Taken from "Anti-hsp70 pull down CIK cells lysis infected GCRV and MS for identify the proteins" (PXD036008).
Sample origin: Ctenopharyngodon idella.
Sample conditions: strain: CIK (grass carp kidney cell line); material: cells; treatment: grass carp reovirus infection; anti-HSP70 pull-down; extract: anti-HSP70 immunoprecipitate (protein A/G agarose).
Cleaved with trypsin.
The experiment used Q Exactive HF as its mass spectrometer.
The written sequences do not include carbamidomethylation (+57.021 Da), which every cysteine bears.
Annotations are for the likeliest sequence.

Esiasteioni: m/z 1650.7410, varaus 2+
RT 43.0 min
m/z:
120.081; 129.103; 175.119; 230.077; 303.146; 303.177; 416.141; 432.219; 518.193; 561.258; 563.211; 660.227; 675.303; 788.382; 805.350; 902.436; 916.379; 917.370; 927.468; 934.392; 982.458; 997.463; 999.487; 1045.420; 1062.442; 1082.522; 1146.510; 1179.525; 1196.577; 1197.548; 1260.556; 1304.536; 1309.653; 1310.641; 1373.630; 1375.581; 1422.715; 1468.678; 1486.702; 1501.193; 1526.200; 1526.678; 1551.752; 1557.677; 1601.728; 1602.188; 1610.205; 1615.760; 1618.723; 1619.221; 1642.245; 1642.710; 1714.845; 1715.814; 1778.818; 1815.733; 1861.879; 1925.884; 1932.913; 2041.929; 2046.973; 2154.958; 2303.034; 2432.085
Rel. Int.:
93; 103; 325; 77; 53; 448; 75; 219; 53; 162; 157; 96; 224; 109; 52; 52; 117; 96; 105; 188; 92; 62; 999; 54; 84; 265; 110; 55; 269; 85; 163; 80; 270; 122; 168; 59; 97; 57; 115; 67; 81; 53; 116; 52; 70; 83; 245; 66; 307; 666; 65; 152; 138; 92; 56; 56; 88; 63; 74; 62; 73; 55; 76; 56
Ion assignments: {"175.119": "y1 +R", "303.177": "y2 +Q", "432.219": "y3 +E", "561.258": "y4 +E", "675.303": "y5 +N", "788.382": "y6 +L", "902.436": "y7 +N", "999.487": "y8 +P", "1146.510": "y9 +M(+15.99)", "1260.556": "y10 +N", "1373.630": "y11 +L", "1486.702": "y12 +I", "1615.760": "y13 +E", "1778.818": "y14 +Y", "1925.884": "y15 +F", "1557.677": "y25^2", "416.141": "b4", "563.211": "b5 +F", "805.350": "b7 +NK", "934.392": "b8 +E", "1062.442": "b9 +Q", "1304.536": "b11 +QN", "1375.581": "b12 +A", "2154.958": "b18", "982.458": "y8-17", "1082.522": "y9-64", "2046.973": "y17-64", "660.227": "b6-17", "916.379": "b8-18", "917.370": "b8-17", "1045.420": "b9-17", "1642.245": "prec-17^2", "230.077": "int N(+0.98)N", "120.081": "Imm-F"}
Best hit: ADN(+0.98)NFNKEQQNAFYEILNM(+15.99)PNLNEEQR
Certainty: 50%
Competing matches: ADNN(+0.98)FNKEQQNAFYEILNM(+15.99)PNLNEEQR (45%)
These differ only in where the modification sits.
Species: Staphylococcus aureus
Measured neutral mass: 3299.467 Da